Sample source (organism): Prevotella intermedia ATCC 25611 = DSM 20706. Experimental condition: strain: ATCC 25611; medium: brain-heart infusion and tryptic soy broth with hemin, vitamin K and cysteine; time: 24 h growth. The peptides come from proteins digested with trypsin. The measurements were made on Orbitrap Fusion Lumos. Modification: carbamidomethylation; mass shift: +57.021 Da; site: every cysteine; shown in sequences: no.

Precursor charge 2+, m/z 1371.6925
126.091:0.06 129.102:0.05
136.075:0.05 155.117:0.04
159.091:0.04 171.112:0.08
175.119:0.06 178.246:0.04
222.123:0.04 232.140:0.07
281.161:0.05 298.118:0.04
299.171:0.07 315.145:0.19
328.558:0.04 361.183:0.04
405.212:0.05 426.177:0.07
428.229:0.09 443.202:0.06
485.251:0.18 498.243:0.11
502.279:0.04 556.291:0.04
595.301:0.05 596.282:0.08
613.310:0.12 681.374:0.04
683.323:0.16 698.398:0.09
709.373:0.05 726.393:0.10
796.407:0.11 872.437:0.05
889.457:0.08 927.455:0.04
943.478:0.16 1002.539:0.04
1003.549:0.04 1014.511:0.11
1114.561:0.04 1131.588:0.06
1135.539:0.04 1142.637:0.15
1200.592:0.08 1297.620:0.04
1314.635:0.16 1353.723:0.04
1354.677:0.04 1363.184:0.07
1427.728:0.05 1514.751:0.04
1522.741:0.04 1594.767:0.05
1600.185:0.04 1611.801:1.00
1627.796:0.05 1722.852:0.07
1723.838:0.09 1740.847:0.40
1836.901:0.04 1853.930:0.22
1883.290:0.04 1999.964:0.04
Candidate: [+42.0106]-KQWQIYIEPSINWAFLGQHEGR (90%)
Modified residues: acetylation on the N-terminus
Molecular formula: C128H184N34O34
Theoretical neutral mass: 2741.3714 Da
Error: -0.4 ppm
Explained intensity: 81%
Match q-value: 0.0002
Measured neutral mass: 2741.370 Da
Fragment ions:
136.075	immonium Y
159.091	immonium W
171.112	b1+
175.119	y1+
232.140	y2+
281.161	b2-H2O+
299.171	b2+
315.145	internal QW
361.183	y3+
405.212	internal QIY
428.229	internal WQI
443.202	internal QWQ
485.251	b3+
498.243	y4+
556.291	internal QWQI
595.301	b4-H2O+
596.282	b4-NH3+
613.310	b4+
683.323	y6+
698.398	a5+
709.373	b5-NH3+
726.393	b5+
796.407	y7+
872.437	b6-NH3+
889.457	b6+
943.478	y8+
1002.539	b7+
1003.549	b7+ 13C
1014.511	y9+
1114.561	b8-NH3+
1131.588	b8+
1200.592	y10+
1314.635	y11+
1363.184	prec-NH3++
1427.728	y12+
1514.751	y13+
1594.767	y14-NH3+
1611.801	y14+
1740.847	y15+
1836.901	y16-NH3+
1853.930	y16+
1999.964	y17-NH3+